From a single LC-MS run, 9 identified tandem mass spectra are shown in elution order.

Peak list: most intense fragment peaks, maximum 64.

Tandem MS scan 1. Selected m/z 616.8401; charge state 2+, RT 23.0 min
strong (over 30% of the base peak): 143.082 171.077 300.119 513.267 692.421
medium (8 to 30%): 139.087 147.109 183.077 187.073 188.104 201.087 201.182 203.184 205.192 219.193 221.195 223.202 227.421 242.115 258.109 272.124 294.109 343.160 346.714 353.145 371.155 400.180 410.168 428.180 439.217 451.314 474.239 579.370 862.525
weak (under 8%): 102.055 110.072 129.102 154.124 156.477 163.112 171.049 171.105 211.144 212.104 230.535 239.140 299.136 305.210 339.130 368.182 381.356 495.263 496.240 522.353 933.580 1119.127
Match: (ac)-ADAAASPVGK(itraq8) (90%)
Theoretical neutral mass: 1231.6715 Da
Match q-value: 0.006
Fragment matches: 451.314 is y1 +K(itraq8), 862.525 is y6, 933.580 is y7 +A, 300.119 is b3 +(ac)-ADA, 371.155 is b4 +A, 353.145 is b4-H2O, 201.087 is a2, 272.124 is a3, 343.160 is a4, 258.109 is internal-DAA, 305.210 is tag ion

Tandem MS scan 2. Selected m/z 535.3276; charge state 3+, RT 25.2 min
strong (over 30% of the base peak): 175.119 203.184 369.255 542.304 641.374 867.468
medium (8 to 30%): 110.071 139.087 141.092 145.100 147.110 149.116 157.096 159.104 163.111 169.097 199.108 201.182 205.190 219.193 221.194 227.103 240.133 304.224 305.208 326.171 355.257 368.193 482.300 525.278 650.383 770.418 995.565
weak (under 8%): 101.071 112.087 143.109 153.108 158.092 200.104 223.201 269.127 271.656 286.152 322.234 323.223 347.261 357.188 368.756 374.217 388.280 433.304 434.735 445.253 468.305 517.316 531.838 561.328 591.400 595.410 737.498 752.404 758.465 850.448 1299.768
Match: (itraq8)-K(itraq8)PEVPAAQR (99%)
Theoretical neutral mass: 1602.9667 Da
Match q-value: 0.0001
Fragment matches: 175.119 is y1 +R, 374.217 is y3 +AQ, 445.253 is y4 +A, 542.304 is y5 +P, 271.656 is y5++, 641.374 is y6 +V, 770.418 is y7 +E, 867.468 is y8 +P, 369.255 is b1++ +(itraq8)-K(itraq8), 482.300 is b3++ +PE, 531.838 is b4++ +V, 158.092 is y1-NH3, 286.152 is y2-NH3, 357.188 is y3-NH3, 525.278 is y5-NH3, 752.404 is y7-H2O, 850.448 is y8-NH3, 169.097 is internal-PA, 199.108 is internal-PE-CO, 200.104 is internal-AQ, 227.103 is internal-PE, 240.133 is internal-PAA, 326.171 is internal-PEV, 368.193 is internal-PAAQ, 101.071 is imm. Q, 112.087 is imm. R-NH3

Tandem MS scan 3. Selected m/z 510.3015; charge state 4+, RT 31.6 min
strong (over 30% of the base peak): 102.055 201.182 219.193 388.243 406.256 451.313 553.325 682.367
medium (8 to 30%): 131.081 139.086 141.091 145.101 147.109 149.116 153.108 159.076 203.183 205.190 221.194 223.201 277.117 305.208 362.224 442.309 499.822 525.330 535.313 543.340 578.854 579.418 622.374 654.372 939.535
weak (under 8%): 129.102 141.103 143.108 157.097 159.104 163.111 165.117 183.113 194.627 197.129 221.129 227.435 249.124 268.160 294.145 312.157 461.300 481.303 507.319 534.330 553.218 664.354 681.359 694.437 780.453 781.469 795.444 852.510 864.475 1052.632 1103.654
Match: (itraq8)-TFEISASDK(itraq8)K(itraq8) (99%)
Theoretical neutral mass: 2037.1874 Da
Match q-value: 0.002
Fragment matches: 451.313 is y1 +K(itraq8), 442.309 is y2++ +K(itraq8), 499.822 is y3++ +D, 543.340 is y4++ +S, 578.854 is y5++ +A, 622.374 is y6++ +S, 406.256 is b1 +(itraq8)-T, 553.325 is b2 +F, 682.367 is b3 +E, 795.444 is b4 +I, 534.330 is y4-H2O++, 535.313 is b2-H2O, 664.354 is b3-H2O, 864.475 is b5-H2O, 525.330 is a2, 654.372 is a3, 102.055 is imm. E, 305.208 is tag ion

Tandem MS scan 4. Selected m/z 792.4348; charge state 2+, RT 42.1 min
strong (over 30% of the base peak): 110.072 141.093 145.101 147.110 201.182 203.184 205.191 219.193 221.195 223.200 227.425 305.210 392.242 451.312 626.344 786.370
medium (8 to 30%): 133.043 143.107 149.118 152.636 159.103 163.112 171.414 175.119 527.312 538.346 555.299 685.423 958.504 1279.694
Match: (itraq8)-SYAC(cam)LFSK(itraq8) (99%)
Theoretical neutral mass: 1582.8639 Da
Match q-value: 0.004
Fragment matches: 451.312 is y1 +K(itraq8), 538.346 is y2 +S, 685.423 is y3 +F, 392.242 is b1 +(itraq8)-S, 555.299 is b2 +Y, 626.344 is b3 +A, 786.370 is b4 +C(cam), 527.312 is a2, 133.043 is imm. C(cam), 305.210 is tag ion

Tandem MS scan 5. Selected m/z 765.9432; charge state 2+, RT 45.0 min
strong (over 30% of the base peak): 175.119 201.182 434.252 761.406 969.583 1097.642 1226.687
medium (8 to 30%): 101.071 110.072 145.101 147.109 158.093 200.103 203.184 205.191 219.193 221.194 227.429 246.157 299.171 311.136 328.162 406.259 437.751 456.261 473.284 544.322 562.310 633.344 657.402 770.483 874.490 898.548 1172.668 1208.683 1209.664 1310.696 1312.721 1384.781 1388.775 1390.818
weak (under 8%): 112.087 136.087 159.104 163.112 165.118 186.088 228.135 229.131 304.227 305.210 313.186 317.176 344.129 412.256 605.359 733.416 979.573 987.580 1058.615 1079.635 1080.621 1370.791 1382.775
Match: (itraq8)-EQAQLLANLAR (99%)
Theoretical neutral mass: 1529.8832 Da
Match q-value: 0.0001
Fragment matches: 175.119 is y1 +R, 246.157 is y2 +A, 473.284 is y4 +NL, 544.322 is y5 +A, 657.402 is y6 +L, 770.483 is y7 +L, 898.548 is y8 +Q, 969.583 is y9 +A, 1097.642 is y10 +Q, 434.252 is b1 +(itraq8)-E, 562.310 is b2 +Q, 633.344 is b3 +A, 761.406 is b4 +Q, 874.490 is b5 +L, 987.580 is b6 +L, 1058.615 is b7 +A, 1172.668 is b8 +N, 158.093 is y1-NH3, 229.131 is y2-NH3, 456.261 is y4-NH3, 1080.621 is y10-NH3, 406.259 is a1, 605.359 is a3, 733.416 is a4, 186.088 is internal-AN, 200.103 is internal-QA, 228.135 is internal-NL, 299.171 is internal-LAN, 313.186 is internal-AQL, 328.162 is internal-QAQ, 412.256 is internal-LLAN, 101.071 is imm. Q, 112.087 is imm. R-NH3, 305.210 is tag ion

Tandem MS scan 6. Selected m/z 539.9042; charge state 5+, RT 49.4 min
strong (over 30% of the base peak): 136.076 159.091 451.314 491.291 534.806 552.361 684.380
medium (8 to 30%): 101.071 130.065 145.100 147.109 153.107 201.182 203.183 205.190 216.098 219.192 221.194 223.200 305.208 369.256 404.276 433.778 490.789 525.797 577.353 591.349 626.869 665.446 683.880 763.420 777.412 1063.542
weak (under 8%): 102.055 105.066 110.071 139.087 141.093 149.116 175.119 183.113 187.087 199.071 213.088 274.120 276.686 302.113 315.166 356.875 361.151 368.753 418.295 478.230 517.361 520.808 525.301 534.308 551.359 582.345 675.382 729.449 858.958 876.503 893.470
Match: (itraq8)-K(itraq8)EDSLADWYSQVITK(itraq8) (99%)
Theoretical neutral mass: 2694.4997 Da
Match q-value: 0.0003
Fragment matches: 451.314 is y1 +K(itraq8), 552.361 is y2 +T, 276.686 is y2++, 665.446 is y3 +I, 369.256 is b1++ +(itraq8)-K(itraq8), 433.778 is b2++ +E, 491.291 is b3++ +D, 534.806 is b4++ +S, 591.349 is b5++ +L, 626.869 is b6++ +A, 684.380 is b7++ +D, 777.412 is b8++ +W, 858.958 is b9++ +Y, 525.797 is b4-H2O++, 582.345 is b5-H2O++, 675.382 is b7-H2O++, 893.470 is b10-H2O++, 216.098 is internal-SQ, 302.113 is internal-DW, 315.166 is internal-SQV, 101.071 is imm. Q, 102.055 is imm. E, 136.076 is imm. Y, 159.091 is imm. W, 305.208 is tag ion

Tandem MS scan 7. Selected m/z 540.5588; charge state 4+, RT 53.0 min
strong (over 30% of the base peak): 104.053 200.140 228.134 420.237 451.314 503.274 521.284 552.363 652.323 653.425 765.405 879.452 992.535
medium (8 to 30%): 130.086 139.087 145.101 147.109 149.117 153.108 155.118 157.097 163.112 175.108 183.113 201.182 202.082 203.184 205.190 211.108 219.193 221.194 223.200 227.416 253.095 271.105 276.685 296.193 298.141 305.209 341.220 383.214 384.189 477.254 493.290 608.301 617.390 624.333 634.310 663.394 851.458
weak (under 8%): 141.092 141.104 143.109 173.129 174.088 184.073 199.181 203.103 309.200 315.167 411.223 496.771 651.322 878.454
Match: (itraq8)-DTMLNIINSSITTK(itraq8) (99%)
Theoretical neutral mass: 2158.2129 Da
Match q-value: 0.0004
Fragment matches: 451.314 is y1 +K(itraq8), 552.363 is y2 +T, 276.685 is y2++, 420.237 is b1 +(itraq8)-D, 521.284 is b2 +T, 652.323 is b3 +M, 765.405 is b4 +L, 879.452 is b5 +N, 992.535 is b6 +I, 503.274 is b2-H2O, 634.310 is b3-H2O, 493.290 is a2, 624.333 is a3, 851.458 is a5, 174.088 is internal-NS-CO, 175.108 is internal-TT-CO, 200.140 is internal-LN-CO, 202.082 is internal-NS, 203.103 is internal-TT, 228.134 is internal-LN, 315.167 is internal-INS, 104.053 is imm. M, 305.209 is tag ion

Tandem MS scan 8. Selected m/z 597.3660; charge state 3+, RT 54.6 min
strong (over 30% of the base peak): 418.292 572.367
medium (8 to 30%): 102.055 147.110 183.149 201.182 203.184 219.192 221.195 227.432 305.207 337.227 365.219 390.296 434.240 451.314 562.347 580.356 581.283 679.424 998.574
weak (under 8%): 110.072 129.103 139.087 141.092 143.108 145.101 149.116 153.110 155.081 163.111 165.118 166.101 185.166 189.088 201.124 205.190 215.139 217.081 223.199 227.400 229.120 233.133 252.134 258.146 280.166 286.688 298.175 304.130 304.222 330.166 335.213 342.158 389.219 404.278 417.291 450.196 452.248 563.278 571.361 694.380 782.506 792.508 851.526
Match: (itraq8)-LPGPLSELVEK(itraq8) (99%)
Theoretical neutral mass: 1789.0811 Da
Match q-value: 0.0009
Fragment matches: 451.314 is y1 +K(itraq8), 580.356 is y2 +E, 679.424 is y3 +V, 792.508 is y4 +L, 418.292 is b1 +(itraq8)-L, 572.367 is b3 +PG, 782.506 is b5 +PL, 998.574 is b7 +SE, 562.347 is y2-H2O, 851.526 is b6-H2O, 390.296 is a1, 155.081 is internal-PG, 201.124 is internal-LS, 217.081 is internal-SE, 252.134 is internal-PGP, 280.166 is internal-PLS-H2O, 298.175 is internal-PLS, 330.166 is internal-LSE, 452.248 is internal-PGPLS, 102.055 is imm. E

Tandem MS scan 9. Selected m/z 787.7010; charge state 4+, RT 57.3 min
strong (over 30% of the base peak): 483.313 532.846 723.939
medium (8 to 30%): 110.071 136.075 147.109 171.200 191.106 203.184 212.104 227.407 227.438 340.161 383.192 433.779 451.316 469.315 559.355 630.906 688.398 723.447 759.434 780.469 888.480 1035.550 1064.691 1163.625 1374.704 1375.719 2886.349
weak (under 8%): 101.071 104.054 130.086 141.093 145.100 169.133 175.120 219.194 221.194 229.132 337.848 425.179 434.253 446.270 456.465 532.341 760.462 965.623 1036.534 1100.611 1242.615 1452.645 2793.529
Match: (itraq8)-EK(itraq8)VVPVADIITPNQFEAELLTGR (99%)
Theoretical neutral mass: 3146.7801 Da
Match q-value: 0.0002
Fragment matches: 175.120 is y1 +R, 446.270 is y4 +LTG, 559.355 is y5 +L, 688.398 is y6 +E, 759.434 is y7 +A, 888.480 is y8 +E, 1035.550 is y9 +F, 1374.704 is y12 +PNQ, 434.253 is b1 +(itraq8)-E, 433.779 is b2++ +K(itraq8), 965.623 is b3 +V, 483.313 is b3++, 1064.691 is b4 +V, 532.846 is b4++, 630.906 is b6++ +PV, 723.939 is b8++ +AD, 780.469 is b9++ +I, 212.104 is internal-PN, 340.161 is internal-PNQ, 383.192 is internal-PVAD, 101.071 is imm. Q, 1375.719 is y12 isotope

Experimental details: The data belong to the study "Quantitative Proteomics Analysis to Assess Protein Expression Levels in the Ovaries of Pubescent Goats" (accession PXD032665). The sample was prepared from Capra hircus. Conditions of this sample: strain: Anhui white goat; material: ovary; itraq mix: prepubertal and pubertal ovaries. Enzymatic digestion was performed using trypsin. Recorded on Q Exactive HF.